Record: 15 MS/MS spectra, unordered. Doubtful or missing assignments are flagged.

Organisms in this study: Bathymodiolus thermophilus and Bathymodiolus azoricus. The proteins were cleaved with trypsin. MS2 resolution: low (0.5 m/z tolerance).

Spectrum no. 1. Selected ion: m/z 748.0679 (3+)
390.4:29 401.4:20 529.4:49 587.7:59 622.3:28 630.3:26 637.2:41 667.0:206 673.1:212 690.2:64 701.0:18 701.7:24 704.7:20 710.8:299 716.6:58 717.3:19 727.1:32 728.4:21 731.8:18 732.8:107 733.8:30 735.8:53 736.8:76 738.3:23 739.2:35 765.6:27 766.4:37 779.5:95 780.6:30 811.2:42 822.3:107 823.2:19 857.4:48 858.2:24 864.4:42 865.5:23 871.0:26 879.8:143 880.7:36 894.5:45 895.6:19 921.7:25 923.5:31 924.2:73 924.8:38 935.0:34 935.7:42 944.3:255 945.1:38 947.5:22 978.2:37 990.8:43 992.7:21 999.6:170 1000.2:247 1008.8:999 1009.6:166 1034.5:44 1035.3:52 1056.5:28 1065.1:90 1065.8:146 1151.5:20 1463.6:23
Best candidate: ILEEDLEKVGAEDIHQLLR + a sodium ion in place of a proton (+21.982 Da) (site open) [highly likely, 90%]
Peak labels: y3 401.4; y4 529.4; y6 779.5; y6++ 390.4; y7 894.5; y10 1151.5; y14++ 811.2; y15++ 879.8; y16++ 944.3; y17++ 1008.8; y17+++ 673.1; y18++ 1065.1; y18+++ 710.8; b5 622.3; b7 864.4; b8 992.7; b13++ 732.8; b15++ 857.4; b16++ 921.7; b17++ 978.2; b18++ 1034.5; y17-H2O++ 999.6; y6 iso1 780.6; b7 iso1 865.5; y7 iso1 895.6

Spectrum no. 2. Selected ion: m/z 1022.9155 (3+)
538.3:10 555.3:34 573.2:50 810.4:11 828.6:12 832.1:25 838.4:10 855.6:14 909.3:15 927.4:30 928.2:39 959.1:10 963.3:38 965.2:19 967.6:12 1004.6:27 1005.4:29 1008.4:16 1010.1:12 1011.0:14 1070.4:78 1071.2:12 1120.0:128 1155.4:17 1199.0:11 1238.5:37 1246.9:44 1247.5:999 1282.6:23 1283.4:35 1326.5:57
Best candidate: GDIESAPSAVVDATPIVVLHKPLITN(deam)LPAK [about even, 60%] / GDIESAPSAVVDATPIVVLHKPLITNLPAK via the M+1 peak [less likely, 30%]
A deamidated peptide is hard to tell from a heavier isotope of the unmodified one.
Peak labels under the best match: y21++ 1120.0; y24++ 1247.5; y25++ 1283.4; b6 573.2; b10 927.4; b6-H2O 555.3

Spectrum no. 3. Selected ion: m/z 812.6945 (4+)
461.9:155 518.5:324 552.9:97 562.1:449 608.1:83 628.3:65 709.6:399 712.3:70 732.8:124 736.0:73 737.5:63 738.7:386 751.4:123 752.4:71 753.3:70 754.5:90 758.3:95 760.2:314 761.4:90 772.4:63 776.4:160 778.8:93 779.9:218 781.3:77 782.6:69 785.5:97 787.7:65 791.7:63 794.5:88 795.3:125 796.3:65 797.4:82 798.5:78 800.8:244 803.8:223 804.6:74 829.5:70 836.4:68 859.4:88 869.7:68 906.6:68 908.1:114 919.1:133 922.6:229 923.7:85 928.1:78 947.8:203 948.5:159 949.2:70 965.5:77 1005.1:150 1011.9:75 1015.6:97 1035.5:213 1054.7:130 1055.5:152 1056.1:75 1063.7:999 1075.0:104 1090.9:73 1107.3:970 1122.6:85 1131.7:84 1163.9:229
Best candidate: ASARPLGVGLISPVDGTVSQAGNIKN(deam)GDLIQAK [more likely than not, 70%] / ASARPLGVGLISPVDGTVSQAGN(deam)IKNGDLIQAK [less likely, 10%] / ASARPLGVGLISPVDGTVSQAGNIKNGDLIQ(deam)AK [less likely, 5%]
Localization is not certain.
Peak labels under the best match: y8 859.4; y11++ 608.1; y14++ 736.0; y18++ 908.1; y19++ 965.5; y21++ 1063.7; y21+++ 709.6; y22++ 1107.3; y22+++ 738.7; y23++ 1163.9; y23+++ 776.4; b10 922.6; b10++ 461.9; b11 1035.5; b11++ 518.5; b12 1122.6; b12++ 562.1; b23++ 1075.0; b25+++ 797.4; b10 iso1 923.7

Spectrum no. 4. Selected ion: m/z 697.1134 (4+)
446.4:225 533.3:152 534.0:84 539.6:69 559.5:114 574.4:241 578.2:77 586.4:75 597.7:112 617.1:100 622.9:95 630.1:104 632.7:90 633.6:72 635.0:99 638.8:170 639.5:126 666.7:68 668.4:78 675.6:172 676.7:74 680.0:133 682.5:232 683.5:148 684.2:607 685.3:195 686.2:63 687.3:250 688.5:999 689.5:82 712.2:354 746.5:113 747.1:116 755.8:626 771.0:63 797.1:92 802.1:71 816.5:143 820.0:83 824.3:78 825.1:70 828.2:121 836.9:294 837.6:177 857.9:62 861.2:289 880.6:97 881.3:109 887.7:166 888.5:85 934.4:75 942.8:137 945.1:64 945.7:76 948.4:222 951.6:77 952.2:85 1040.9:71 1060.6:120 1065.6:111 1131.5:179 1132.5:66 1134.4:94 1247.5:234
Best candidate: KMPEVVSIQTYSGTAKPFDFN(deam)GLVR [highly likely, 90%]
Formula: C126H197N31O38S; Matched intensity: 47%; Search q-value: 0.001
Peak labels: y5 559.5; y9 1065.6; y9++ 533.3; y13++ 712.2; y14++ 755.8; y15++ 836.9; y16++ 887.7; y17+++ 635.0; b6 684.2; b11++ 638.8; b12++ 682.5; b15++ 797.1; b16++ 861.2; b19++ 1040.9; y6-H2O 688.5; b6 iso1 685.3; y6-H2O iso1 689.5

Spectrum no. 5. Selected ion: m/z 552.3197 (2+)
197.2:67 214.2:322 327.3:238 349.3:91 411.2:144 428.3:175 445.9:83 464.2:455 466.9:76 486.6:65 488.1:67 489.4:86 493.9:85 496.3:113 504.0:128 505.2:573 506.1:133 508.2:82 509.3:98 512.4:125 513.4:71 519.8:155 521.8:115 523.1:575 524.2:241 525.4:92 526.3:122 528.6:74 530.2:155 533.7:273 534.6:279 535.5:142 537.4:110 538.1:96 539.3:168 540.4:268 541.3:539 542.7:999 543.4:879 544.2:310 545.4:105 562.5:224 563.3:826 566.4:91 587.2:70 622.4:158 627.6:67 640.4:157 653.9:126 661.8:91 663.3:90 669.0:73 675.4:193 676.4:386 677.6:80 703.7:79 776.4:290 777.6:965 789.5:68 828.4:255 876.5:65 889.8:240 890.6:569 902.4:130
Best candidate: VNITIVN(deam)TTK [almost certain, 98%]
Formula: C48H86N12O17; Matched intensity: 43%; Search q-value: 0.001
Peak labels: y3 349.3; y4 464.2; y5 563.3; y6 676.4; y7 777.6; y8 890.6; y8++ 445.9; b2 214.2; b3 327.3; b4 428.3; b5 541.3; b6 640.4; b2-NH3 197.2; b4-NH3 411.2; b6-H2O 622.4; prec-H2O++ 543.4; y6 iso1 677.6

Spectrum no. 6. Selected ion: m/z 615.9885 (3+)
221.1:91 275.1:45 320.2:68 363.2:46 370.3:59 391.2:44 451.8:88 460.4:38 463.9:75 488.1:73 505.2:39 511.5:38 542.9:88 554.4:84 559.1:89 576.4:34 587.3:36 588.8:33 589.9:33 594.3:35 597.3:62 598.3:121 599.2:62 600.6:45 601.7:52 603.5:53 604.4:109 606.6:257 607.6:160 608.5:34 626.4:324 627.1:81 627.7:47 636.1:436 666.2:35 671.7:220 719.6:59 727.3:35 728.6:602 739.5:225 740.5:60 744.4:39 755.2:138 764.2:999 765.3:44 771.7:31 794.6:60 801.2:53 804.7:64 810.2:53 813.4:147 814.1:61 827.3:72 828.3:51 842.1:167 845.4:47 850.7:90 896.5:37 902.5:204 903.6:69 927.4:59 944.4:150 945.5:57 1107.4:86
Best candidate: YGVANAPATVYIN(deam)GHAVK [highly likely, 95%]
Formula: C84H128N22O25; Matched intensity: 67%; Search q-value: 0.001
Peak labels: y6 626.4; y7 739.5; y8 902.5; y8++ 451.8; y11++ 587.3; y12++ 636.1; y13++ 671.7; y14++ 728.6; y15++ 764.2; y16++ 813.4; y17++ 842.1; b2 221.1; b3 320.2; b4 391.2; b5 505.2; b6 576.4; b8 744.4; b9 845.4; b10 944.4; b11 1107.4; b11++ 554.4; b17++ 850.7; y15-H2O++ 755.2; b8-NH3 727.3; y16+++ or y10-H2O++ 542.9; y7 iso1 740.5; y8 iso1 903.6; b10 iso1 945.5

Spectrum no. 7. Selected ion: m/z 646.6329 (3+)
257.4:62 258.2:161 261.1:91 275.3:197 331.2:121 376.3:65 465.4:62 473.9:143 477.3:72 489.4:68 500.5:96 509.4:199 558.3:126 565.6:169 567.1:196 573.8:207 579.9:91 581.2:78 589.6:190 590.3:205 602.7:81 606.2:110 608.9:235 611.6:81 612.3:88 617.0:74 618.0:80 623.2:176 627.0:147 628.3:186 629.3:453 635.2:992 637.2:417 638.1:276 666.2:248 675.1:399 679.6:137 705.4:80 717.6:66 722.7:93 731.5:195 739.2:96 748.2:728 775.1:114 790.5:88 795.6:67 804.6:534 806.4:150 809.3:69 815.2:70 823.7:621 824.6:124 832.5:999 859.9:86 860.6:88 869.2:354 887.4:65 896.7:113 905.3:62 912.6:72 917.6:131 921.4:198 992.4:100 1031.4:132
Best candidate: NSEIHLDHADTDISDQK [almost certain, 99%]
Formula: C79H124N24O33; Matched intensity: 50%; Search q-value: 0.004; Peptide ends: one end was not made by the enzyme
Peak labels: y2 275.3; y4 477.3; y5 590.3; y6 705.4; y7 806.4; y8 921.4; y9 992.4; y10++ 565.6; y11++ 623.2; y12++ 679.6; y13++ 748.2; y14++ 804.6; y15++ 869.2; y15+++ 579.9; y16++ 912.6; b3 331.2; b7 809.3; b8++ 473.9; b9++ 509.4; b10++ 567.1; b12++ 675.1; b13++ 731.5; b14++ 775.1; b15++ 832.5; b16++ 896.7; y2-NH3 258.2; y14-H2O++ 795.6; b16-H2O++ 887.4

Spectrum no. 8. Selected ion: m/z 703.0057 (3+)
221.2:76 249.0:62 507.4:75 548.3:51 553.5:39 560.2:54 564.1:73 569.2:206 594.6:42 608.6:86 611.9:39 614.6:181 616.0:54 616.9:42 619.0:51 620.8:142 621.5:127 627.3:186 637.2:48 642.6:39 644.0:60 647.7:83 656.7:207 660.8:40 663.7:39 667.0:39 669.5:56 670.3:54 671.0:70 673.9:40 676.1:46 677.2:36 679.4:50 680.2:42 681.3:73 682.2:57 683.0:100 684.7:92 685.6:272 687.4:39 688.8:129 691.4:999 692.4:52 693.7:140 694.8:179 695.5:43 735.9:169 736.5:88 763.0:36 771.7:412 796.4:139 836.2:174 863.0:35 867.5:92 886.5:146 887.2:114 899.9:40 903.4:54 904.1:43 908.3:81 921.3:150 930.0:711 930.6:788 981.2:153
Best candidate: TFSTEAPEQINATTSAAAFK plus a sodium ion in place of a proton (+21.982 Da), site not determined [highly likely, 90%]
Peak labels: y8 796.4; y9 867.5; y13++ 687.4; y14++ 735.9; y15++ 771.7; y17++ 886.5; y18++ 930.0; b2 249.0; b6 637.2; b11++ 620.8; b12++ 656.7; b19++ 981.2; y16++ or b16++ 836.2

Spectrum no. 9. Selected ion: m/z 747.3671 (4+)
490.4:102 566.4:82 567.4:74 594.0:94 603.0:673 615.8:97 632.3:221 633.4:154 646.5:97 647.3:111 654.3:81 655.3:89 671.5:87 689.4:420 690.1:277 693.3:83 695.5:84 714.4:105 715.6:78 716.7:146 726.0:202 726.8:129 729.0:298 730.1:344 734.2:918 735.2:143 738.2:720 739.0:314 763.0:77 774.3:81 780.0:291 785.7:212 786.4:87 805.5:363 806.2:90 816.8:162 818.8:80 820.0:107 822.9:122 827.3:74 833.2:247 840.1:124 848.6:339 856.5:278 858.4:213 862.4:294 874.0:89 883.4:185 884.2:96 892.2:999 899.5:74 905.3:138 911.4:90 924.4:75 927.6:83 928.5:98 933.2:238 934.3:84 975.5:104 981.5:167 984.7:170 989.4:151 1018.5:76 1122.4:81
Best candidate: VGVFTQN(deam)GSQNASGNFFNKPSTNVNASAK [about even, 55%] / VGVFTQNGSQN(deam)ASGNFFNKPSTNVNASAK [less likely, 20%] / VGVFTQNGSQNASGNFFNKPSTNVNASAK via the M+1 peak [less likely, 5%]
Peak labels under the best match: y5 490.4; y13++ 689.4; y14++ 763.0; y15++ 820.0; y16++ 848.6; y17++ 892.2; y18++ 927.6; y19++ 984.7; b6 632.3; b12++ 603.0; b16++ 805.5; y8-H2O or b8-H2O 786.4

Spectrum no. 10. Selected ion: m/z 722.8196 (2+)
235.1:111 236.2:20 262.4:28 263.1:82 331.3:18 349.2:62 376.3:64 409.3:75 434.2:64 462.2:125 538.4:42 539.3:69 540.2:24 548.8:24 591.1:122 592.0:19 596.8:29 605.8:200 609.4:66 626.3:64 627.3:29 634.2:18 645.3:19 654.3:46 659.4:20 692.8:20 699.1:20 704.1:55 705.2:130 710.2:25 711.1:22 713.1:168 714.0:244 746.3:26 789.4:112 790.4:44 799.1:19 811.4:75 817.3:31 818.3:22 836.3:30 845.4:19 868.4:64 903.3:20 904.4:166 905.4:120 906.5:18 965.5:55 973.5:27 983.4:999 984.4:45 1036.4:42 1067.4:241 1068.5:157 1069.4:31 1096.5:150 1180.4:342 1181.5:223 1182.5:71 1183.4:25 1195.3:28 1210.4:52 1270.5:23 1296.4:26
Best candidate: SFNIN(deam)GSDAEFSR [almost certain, 99%]
Formula: C61H89N17O24; Matched intensity: 46%; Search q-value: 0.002
Peak labels: y3 409.3; y4 538.4; y5 609.4; y7 811.4; y8 868.4; y9 983.4; y10 1096.5; y10++ 548.8; y11++ 605.8; b2 235.1; b3 349.2; b4 462.2; b8 836.3; b10 1036.4; b12 1270.5; y9-H2O 965.5; a4 434.2; prec-H2O++ 714.0; y9 iso1 984.4

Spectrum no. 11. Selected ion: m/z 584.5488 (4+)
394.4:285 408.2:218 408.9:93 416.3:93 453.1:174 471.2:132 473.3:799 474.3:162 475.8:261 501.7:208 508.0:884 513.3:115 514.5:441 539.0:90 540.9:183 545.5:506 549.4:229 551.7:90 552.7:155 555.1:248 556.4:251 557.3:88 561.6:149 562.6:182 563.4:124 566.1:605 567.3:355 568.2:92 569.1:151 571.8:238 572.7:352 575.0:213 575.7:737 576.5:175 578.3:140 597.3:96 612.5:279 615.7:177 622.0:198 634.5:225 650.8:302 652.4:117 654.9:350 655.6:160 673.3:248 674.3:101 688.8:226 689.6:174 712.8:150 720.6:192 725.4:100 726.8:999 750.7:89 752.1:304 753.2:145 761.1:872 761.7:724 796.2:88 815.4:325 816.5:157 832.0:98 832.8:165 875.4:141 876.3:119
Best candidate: SAIDKHYPN(deam)DKATGYSLGQIR [highly likely, 95%]
Formula: C102H159N29O34; Matched intensity: 31%; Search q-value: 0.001
Peak labels: y3 416.3; y4 473.3; y6 673.3; y11++ 597.3; y12++ 654.9; y14++ 761.1; y14+++ 508.0; b6 652.4; b7 815.4; b9++ 514.5; b10++ 571.8; b15++ 832.0; b16++ or y8-H2O 875.4; y4 iso1 474.3; y6 iso1 674.3; b7 iso1 816.5

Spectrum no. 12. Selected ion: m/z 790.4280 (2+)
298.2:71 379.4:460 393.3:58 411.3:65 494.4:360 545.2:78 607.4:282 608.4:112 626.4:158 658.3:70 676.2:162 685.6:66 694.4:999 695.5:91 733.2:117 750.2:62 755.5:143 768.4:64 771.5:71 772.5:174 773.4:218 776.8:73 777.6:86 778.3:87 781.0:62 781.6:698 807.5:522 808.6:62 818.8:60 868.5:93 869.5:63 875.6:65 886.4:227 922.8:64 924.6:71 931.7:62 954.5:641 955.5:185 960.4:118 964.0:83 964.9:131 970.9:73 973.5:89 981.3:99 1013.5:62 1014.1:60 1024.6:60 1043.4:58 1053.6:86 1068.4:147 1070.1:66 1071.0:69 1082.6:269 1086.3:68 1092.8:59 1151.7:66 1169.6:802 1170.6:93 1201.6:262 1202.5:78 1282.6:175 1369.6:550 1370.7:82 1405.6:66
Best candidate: PLSLSQFLSLDGFR [almost certain, 99%]
Formula: C73H114N18O21; Matched intensity: 74%; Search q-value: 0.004
Peak labels: y3 379.4; y4 494.4; y5 607.4; y6 694.4; y7 807.5; y8 954.5; y9 1082.6; y10 1169.6; y11 1282.6; y12 1369.6; y12++ 685.6; b3 298.2; b4 411.3; b6 626.4; b7 773.4; b8 886.4; b9 973.5; b11 1201.6; b13 1405.6; y10-H2O 1151.7; y13-H2O++ 733.2; b4-H2O 393.3; b7-H2O 755.5; b8-H2O 868.5; y6-H2O or y12-H2O++ 676.2; prec-H2O++ 781.6; y6 iso1 695.5; y7 iso1 808.6; y10 iso1 1170.6; b11 iso1 1202.5; y12 iso1 1370.7

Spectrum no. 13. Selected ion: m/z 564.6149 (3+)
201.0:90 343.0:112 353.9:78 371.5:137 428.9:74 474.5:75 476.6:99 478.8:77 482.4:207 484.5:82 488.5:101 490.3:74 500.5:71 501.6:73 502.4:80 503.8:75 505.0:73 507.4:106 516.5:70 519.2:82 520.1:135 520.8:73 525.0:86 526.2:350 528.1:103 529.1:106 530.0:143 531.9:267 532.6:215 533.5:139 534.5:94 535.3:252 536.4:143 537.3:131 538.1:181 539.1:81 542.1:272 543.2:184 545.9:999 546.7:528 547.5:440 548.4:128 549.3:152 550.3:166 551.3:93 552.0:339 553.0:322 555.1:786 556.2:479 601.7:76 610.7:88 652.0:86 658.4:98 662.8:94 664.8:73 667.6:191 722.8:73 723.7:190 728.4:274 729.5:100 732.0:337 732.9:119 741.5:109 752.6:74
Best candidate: DIENHDLIGHGSVER via the M+1 peak [almost certain, 98%]
Formula: C70H111N23O26; Matched intensity: 21%; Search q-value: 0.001
Peak labels: y4 490.3; y5 547.5; y7 741.5; y7++ 371.5; y9++ 484.5; y10++ 542.1; y11++ 610.7; y12++ 667.6; y13++ 732.0; y14+++ 526.2; a2 201.0; y5 iso1 548.4

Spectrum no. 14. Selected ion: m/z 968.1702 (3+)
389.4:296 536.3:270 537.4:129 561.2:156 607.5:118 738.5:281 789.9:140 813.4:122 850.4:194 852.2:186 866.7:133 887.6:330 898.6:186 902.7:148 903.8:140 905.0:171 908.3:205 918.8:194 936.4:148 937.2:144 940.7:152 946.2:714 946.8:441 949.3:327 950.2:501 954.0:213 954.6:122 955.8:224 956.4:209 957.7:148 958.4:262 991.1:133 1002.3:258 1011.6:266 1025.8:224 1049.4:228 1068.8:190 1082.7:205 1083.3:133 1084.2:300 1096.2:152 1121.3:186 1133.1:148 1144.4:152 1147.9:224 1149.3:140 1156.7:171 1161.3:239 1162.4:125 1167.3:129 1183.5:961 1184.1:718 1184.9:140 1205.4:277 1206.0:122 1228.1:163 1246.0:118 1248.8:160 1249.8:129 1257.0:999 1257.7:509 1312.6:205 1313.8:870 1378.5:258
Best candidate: VSSAFFVNPLVNLSQSEAIYQAFIEK via the M+1 peak [about even, 50%] / VSSAFFVNPLVN(deam)LSQSEAIYQAFIEK [less likely, 25%] / VSSAFFVNPLVNLSQ(deam)SEAIYQAFIEK [less likely, 5%]
Peak labels under the best match: y3 389.4; y4 536.3; y5 607.5; y7 898.6; y8 1011.6; y18++ 1025.8; y21++ 1206.0; b9 949.3; b18++ 946.2; b20++ 1084.2; b22++ 1183.5; b23++ 1257.0; b24++ 1313.8; b25++ 1378.5; b7 or b14++ 738.5; y9 or y19++ 1082.7; y4 iso1 537.4

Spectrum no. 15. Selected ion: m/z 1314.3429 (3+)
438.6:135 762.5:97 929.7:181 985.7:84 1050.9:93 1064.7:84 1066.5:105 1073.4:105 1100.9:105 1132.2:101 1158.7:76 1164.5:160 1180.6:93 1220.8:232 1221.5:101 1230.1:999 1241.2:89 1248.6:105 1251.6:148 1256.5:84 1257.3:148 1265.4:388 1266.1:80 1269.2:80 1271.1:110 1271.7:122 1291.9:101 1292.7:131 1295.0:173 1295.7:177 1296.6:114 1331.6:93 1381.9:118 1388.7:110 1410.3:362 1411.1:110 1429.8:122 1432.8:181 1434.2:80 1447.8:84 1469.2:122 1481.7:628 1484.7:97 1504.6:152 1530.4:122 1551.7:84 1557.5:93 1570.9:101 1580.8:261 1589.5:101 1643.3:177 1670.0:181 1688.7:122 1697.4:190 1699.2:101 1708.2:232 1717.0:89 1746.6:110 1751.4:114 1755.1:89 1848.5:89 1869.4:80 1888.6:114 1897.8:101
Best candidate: SITDLAGNVNNTASANQVFEVDVVAPVITAFSAVSGAYK via the M+1 peak [highly likely, 90%]
Formula: C174H275N45O59; Matched intensity: 39%; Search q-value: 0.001
Peak labels: y9 929.7; y15 1481.7; y16 1580.8; y24++ 1256.5; y25++ 1291.9; b10 985.7; b13 1271.7; b15 1429.8; b23++ 1180.6; b24++ 1230.1; b25++ 1265.4; b38++ 1897.8; y13-H2O 1295.7; b21-H2O++ 1064.7; b31-H2O++ 1570.9; b38-H2O++ 1888.6; y13-H2O iso1 1296.6